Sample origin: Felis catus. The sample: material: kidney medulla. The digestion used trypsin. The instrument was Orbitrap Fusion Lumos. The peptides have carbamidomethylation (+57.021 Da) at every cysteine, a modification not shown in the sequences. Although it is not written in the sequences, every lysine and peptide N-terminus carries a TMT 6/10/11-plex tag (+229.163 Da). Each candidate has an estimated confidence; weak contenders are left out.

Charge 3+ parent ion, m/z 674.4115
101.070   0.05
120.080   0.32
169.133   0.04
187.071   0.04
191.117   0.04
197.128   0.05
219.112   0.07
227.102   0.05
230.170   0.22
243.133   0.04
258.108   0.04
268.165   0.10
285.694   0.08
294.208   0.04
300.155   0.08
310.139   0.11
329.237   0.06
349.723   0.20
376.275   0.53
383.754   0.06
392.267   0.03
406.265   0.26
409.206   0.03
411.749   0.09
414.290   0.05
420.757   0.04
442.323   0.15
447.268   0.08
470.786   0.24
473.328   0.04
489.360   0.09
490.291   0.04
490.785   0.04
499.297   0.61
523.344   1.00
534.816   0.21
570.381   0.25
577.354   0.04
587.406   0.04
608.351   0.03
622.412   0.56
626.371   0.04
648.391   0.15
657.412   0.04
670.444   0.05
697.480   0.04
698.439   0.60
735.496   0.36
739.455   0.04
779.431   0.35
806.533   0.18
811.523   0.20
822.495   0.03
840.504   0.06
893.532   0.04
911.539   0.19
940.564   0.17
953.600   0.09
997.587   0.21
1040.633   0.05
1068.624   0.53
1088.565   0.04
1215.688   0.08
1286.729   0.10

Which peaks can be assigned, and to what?
101.070 -> Q immonium | 120.080 -> F immonium | 187.071 -> EG internal | 191.117 -> AF-CO internal | 219.112 -> AF internal | 230.170 -> tag ion | 243.133 -> LE internal | 258.108 -> EGA internal | 300.155 -> LEG internal | 329.237 -> b1 | 376.275 -> y1 | 442.323 -> b2 | 523.344 -> y2 | 570.381 -> b3 | 622.412 -> y3 | 670.444 -> a4 | 698.439 -> b4 | 735.496 -> y4 | 806.533 -> y5 | 811.523 -> b5 | 940.564 -> b6 | 953.600 -> y6 | 997.587 -> b7 | 1040.633 -> a8 | 1068.624 -> b8 | 1215.688 -> b9 | 1286.729 -> b10

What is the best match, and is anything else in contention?
VIQQLEGAFALVFK 99%

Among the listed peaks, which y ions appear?
y1, y2, y3, y4, y5 and y6.

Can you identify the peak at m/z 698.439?
The peak at m/z 698.439 is assigned to b4, which represents the first 4 residues (VIQQ), charge 1+.